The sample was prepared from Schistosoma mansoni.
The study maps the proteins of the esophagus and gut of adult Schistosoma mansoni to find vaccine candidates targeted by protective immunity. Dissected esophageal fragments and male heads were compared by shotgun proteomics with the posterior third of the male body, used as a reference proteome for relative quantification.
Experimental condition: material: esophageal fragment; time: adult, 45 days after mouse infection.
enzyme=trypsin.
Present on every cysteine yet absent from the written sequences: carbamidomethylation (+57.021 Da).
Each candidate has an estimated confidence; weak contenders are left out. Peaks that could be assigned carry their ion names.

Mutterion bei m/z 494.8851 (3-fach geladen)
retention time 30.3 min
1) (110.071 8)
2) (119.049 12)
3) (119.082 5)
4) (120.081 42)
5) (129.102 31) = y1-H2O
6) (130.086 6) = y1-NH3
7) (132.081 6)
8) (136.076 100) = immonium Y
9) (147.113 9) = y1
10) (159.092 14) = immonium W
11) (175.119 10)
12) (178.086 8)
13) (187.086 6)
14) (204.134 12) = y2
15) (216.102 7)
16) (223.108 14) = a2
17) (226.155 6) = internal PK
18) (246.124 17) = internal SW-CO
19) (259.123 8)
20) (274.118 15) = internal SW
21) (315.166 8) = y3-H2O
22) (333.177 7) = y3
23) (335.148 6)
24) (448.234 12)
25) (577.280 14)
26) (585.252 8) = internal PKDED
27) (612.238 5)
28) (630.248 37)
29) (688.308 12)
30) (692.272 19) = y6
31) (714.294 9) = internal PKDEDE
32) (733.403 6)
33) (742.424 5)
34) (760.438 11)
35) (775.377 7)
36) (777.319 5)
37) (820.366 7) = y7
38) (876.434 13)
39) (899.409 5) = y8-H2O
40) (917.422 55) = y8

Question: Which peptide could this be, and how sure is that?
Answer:
  YSWEPKDEDEGK: 0.99